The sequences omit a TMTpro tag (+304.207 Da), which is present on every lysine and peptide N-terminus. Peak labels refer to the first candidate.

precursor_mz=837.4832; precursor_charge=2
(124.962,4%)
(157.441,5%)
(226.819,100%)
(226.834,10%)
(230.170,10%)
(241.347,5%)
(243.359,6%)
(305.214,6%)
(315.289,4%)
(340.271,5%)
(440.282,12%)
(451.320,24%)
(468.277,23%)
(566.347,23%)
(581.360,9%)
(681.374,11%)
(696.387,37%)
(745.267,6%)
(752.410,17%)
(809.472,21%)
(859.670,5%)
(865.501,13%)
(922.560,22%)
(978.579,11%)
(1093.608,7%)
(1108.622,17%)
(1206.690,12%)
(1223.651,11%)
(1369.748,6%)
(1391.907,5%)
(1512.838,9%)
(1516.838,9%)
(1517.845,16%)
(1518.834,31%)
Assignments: {"b3": 696.387, "y1": 451.320, "b1": 468.277, "y2": 566.347, "b5": 922.560, "b4": 809.472, "y4": 752.410, "b7": 1108.622, "y5": 865.501, "a1": 440.282, "y8": 1206.690, "y6": 978.579, "b8": 1223.651, "y3": 681.374, "b2": 581.360, "y7": 1093.608, "cleaved tag": 305.214}
Rank 1: YLDLIAN[Deamidated]DK
Chance of being right: 99%
PTMs: deamidation on N7
Calculated mass: 1672.9533 Da
Error: -0.9 ppm
Bonds covered: 8 of 8
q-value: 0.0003
Precursor neutral mass: 1672.952 Da
Stretches of unproven order: none

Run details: Digestion of the proteins employed trypsin. Analysis was carried out on Orbitrap Fusion Lumos.